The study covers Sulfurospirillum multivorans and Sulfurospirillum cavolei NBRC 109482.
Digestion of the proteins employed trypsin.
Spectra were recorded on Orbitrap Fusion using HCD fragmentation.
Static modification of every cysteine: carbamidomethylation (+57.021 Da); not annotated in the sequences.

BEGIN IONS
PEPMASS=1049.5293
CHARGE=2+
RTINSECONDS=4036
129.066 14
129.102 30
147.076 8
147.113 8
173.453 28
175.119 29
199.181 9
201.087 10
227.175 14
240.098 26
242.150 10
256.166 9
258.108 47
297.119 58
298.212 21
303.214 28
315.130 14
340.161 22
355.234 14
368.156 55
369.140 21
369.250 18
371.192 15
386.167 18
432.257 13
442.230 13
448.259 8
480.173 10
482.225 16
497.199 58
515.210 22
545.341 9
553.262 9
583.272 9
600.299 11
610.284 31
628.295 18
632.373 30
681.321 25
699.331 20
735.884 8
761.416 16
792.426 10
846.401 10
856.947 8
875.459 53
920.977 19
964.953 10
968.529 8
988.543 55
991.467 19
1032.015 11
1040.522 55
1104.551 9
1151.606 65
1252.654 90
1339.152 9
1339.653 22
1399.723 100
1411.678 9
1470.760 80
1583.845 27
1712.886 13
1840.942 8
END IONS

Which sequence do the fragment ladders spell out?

In neutral form, the 2+ precursor at m/z 1049.5293 has a mass of 2097.044 Da.

y ladder, starting at 19.018 for water plus a proton, read from the C-terminus:
y1 175.119: +156.101 = R
y2 303.214: +128.095 = K
y3 432.257: +129.043 = E
y4 545.341: +113.084 = L/I
y5 632.373: +87.032 = S
y6 761.416: +129.043 = E
y7 875.459: +114.043 = N
y8 988.543: +113.084 = L/I
y9 1151.606: +163.063 = Y
y10 1252.654: +101.048 = T
y11 1399.723: +147.069 = F
y12 1470.760: +71.037 = A
y13 1583.845: +113.085 = L/I
y14 1712.886: +129.041 = E
y(n) 1840.942: +128.056 = possibly Q, or A + G (order not shown)
Last y ion to whole peptide (MH+): 257.11 = possibly A + W, or E + Q (order not shown)

The b series goes from the N-terminus, and its starting value is a proton (1.007):
b2 258.108: +257.101 = possibly A + W, or C(+57.02) + P, or E + Q (order not shown)
b3 315.130: +57.022 = G
b4 386.167: +71.037 = A
b5 515.210: +129.043 = E
b6 628.295: +113.085 = L/I
b7 699.331: +71.036 = A
b8 846.401: +147.070 = F

What the steps support is <257.101>GAELAFTYLNESLEKR; they leave the rest open. L = Leu or Ile.

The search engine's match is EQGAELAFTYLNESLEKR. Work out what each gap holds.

Gap 257.101 -> EQ (257.101)
The peptide's calculated mass is 2097.038 Da.

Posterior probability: 0.99
Annotated peaks: 129.066 -> internal-GA, 175.119 -> y1, 201.087 -> internal-AE, 240.098 -> b2-H2O, 258.108 -> b2, 297.119 -> b3-H2O, 303.214 -> y2, 315.130 -> b3, 368.156 -> b4-H2O, 369.140 -> b4-NH3, 371.192 -> internal-GAEL, 386.167 -> b4, 432.257 -> y3, 497.199 -> b5-H2O, 515.210 -> b5, 545.341 -> y4, 600.299 -> a6, 610.284 -> b6-H2O, 628.295 -> b6, 632.373 -> y5, 681.321 -> b7-H2O, 699.331 -> b7, 735.884 -> y12(2+), 761.416 -> y6, 792.426 -> y13(2+), 846.401 -> b8, 856.947 -> y14(2+), 875.459 -> y7, 920.977 -> y16(2+), 988.543 -> y8, 1040.522 -> precursor-H2O(2+), 1151.606 -> y9, 1252.654 -> y10, 1399.723 -> y11, 1470.760 -> y12, 1583.845 -> y13, 1712.886 -> y14, 1840.942 -> y16